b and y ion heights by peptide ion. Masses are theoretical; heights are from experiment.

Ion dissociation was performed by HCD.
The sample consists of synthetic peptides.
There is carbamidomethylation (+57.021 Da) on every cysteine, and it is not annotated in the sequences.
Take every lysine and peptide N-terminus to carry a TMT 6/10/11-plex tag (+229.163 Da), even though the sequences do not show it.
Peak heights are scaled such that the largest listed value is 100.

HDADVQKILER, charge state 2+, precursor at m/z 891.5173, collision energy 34
175.119[76] [y1+] 304.162[9] [y2+] 367.229[35] [b1+] 417.246[9] [y3+] 482.256[93] [b2+]
530.330[15] [y4+] 553.293[12] [b3+] 557.861[16] [y7++] 626.856[25] [b7++] 650.893[14] [y9++]
668.320[83] [b4+] 683.398[17] [b8++] 708.406[9] [y10++] 767.389[18] [b5+] 804.461[10] [b10++]
887.588[8] [y5+] 895.447[16] [b6+] 1015.646[14] [y6+] 1114.715[100] [y7+] 1229.741[15] [y8+]
1252.705[14] [b7+] 1300.779[64] [y9+] 1415.806[46] [y10+] 1607.916[28] [b10+]

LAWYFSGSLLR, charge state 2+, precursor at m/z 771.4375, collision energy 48
175.119[100] [y1+] 288.203[10] [y2+] 343.254[100] [b1+] 401.287[6] [y3+] 414.291[97] [b2+]
488.319[5] [y4+] 545.341[8] [y5+] 600.371[62] [b3+] 763.434[42] [b4+] 779.441[7] [y7+]
910.502[6] [b5+] 942.504[8] [y8+] 997.534[3] [b6+] 1054.556[3] [b7+] 1128.584[3] [y9+]
1141.588[3] [b8+] 1199.621[6] [y10+]

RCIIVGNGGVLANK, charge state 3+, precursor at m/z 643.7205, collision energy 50
193.639[23] [b1++] 273.655[76] [b2++] 330.197[46] [b3++] 376.276[97] [y1+] 386.271[47] [b1+]
386.739[47] [b4++] 436.273[22] [b5++] 464.784[33] [b6++] 490.319[88] [y2+] 521.805[59] [b7++]
546.302[16] [b2+] 550.316[35] [b8++] 561.356[100] [y3+] 578.827[20] [b9++] 659.386[34] [b3+]
674.440[33] [y4+] 772.470[34] [b4+] 871.539[12] [b5+] 928.560[17] [b6+] 1042.603[9] [b7+]
1099.624[12] [b8+] 1156.646[19] [b9+]

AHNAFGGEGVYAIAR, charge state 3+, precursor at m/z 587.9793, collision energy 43
175.119[16] [y1+] 219.637[23] [b2++] 246.156[5] [y2+] 276.658[100] [b3++] 301.207[19] [b1+]
312.177[35] [b4++] 359.240[5] [y3+] 385.711[1] [b5++] 414.222[4] [b6++] 430.277[10] [y4+]
438.266[59] [b2+] 442.732[2] [b7++] 535.764[2] [b9++] 552.309[18] [b3+] 593.341[16] [y5+]
623.346[9] [b4+] 692.409[3] [y6+] 749.430[13] [y7+] 770.415[2] [b5+] 878.473[2] [y8+]
935.495[4] [y9+] 992.516[13] [y10+] 1139.584[4] [y11+]

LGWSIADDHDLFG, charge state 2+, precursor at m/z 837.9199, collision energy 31
223.108[1] [y2+] 343.254[3] [b1+] 400.276[2] [b2+] 586.355[2] [b3+] 588.278[1] [y5+]
612.814[8] [b9++] 670.328[100] [b10++] 673.387[2] [b4+] 726.870[29] [b11++] 800.404[6] [b12++]
857.508[3] [b6+] 972.535[6] [b7+] 1087.562[11] [b8+]